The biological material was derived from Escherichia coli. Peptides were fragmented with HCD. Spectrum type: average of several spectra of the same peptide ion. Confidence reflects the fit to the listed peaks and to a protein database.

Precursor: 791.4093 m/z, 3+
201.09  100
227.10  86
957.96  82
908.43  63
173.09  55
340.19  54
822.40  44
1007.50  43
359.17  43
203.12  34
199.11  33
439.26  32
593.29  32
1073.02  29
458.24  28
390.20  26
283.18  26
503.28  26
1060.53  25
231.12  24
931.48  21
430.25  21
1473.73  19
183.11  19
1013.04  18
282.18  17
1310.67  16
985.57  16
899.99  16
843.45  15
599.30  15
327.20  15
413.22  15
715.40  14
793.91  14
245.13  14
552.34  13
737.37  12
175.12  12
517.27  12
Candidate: AEFPEIVIYLHENSGAVLNEK (prob. 0.99)
PTMs: none
Elemental formula: C108H166N26O34
Calculated monoisotopic mass: 2371.2060 Da
Intensity explained: 42%
Backbone bonds with an ion: 12 of 20
Species: Escherichia coli
Stretches of unproven order: A1-E2, P4-E5, N13-V17, N19-K21
Fragment annotation: 173.09 (a2+), 201.09 (b2+), 327.20 (int VLN), 340.19 (int PEI), 390.20 (y3+), 439.26 (int PEIV), 503.28 (y4+), 552.34 (int PEIVI), 599.30 (y11++), 715.40 (int PEIVIY), 737.37 (y13++), 793.91 (y14++), 843.45 (y15++), 899.99 (y16++), 931.48 (y9+), 1013.04 (y18++), 1060.53 (y10+), 1310.67 (y12+), 1473.73 (y13+)